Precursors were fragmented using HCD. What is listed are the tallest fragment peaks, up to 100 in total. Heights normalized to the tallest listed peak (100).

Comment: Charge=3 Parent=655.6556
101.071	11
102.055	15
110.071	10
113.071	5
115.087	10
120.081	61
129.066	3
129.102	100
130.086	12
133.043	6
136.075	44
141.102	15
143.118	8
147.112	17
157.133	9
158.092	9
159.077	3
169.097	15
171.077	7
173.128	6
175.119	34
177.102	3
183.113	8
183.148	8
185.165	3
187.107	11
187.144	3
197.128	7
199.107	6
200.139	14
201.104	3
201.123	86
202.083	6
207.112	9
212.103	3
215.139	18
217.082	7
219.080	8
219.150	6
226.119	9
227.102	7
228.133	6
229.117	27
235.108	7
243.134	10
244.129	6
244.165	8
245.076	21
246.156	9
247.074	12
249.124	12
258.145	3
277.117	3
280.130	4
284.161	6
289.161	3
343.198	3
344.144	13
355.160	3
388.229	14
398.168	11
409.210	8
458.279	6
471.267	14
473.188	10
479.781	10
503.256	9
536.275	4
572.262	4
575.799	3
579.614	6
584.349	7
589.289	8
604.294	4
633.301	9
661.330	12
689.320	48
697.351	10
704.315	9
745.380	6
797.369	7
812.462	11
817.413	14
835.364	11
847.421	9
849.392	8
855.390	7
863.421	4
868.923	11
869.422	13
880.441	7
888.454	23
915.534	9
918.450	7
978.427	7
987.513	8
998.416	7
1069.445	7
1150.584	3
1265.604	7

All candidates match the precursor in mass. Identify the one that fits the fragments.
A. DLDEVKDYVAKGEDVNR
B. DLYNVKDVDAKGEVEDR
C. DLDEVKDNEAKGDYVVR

Select A (DLDEVKDYVAKGEDVNR). The number of matched b and y ions is 20 for A, 4 for B and 11 for C.

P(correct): 0.99
Marked peaks:
mz,ion
102.055,imm E
136.075,imm Y
158.092,y1-NH3
175.119,y1
201.123,a2
229.117,b2
289.161,y2
343.198,VKD internal
344.144,b3
388.229,y3
409.210,y7++
473.188,b4
503.256,y4
572.262,b5
575.799,y10++
579.614,y15+++
633.301,y11++
689.320,y6
697.351,y12++
797.369,b7-H2O
817.413,y7
868.923,y15++
869.422,y15++ isotope
888.454,y8
978.427,b8
987.513,y9
1150.584,y10
1265.604,y11